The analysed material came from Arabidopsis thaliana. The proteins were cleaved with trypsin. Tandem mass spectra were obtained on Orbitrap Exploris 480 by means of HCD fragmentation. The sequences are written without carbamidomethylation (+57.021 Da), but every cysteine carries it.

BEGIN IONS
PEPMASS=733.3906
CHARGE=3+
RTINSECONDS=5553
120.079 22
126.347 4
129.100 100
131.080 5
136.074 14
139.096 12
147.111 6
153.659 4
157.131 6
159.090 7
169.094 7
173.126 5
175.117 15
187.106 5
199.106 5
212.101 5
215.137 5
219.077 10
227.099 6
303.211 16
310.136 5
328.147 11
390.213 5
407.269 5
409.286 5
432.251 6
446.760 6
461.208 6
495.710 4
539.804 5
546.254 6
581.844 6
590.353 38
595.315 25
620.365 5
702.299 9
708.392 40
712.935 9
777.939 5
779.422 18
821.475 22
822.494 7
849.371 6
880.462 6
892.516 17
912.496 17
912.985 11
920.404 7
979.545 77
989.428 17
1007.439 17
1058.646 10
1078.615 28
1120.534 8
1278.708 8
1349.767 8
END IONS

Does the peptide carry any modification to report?
Nope.

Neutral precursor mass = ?
Taking the proton mass 1.00728 off the m/z and then multiplying by 3 gives 2197.150 Da.

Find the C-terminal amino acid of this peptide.
R = arginine.

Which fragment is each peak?
175.117: y1 +R | 303.211: y2 +K | 432.251: y3 +E | 595.315: y4 +Y | 708.392: y5 +L | 821.475: y6 +I | 892.516: y7 +A | 446.760: y7^2 | 979.545: y8 +S | 1078.615: y9 +V | 539.804: y9^2 | 1278.708: y11 +SL | 1349.767: y12 +A | 912.496: y16^2 | 702.299: b6 | 849.371: b7 +F | 920.404: b8 +A | 1007.439: b9 +S | 1120.534: b10 +L | 989.428: b9-18 | 495.710: b9-17^2 | 219.077: a2 | 169.094: internal VS-18 | 187.106: internal VS | 199.106: internal PE-28 | 227.099: internal PE | 310.136: internal PET-18 | 328.147: internal PET | 120.079: F immonium | 136.074: Y immonium

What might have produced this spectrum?
1. DMKPETFASLVSAILYEKR (firm)

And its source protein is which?
Proteasome subunit beta type-3-A (PBC1, Q9XI05), residues 81 to 99 (other genes whose proteins hold it: 3).

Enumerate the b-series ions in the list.
b6, b7, b8, b9 and b10.

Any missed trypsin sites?
The peptide has 1, after K18.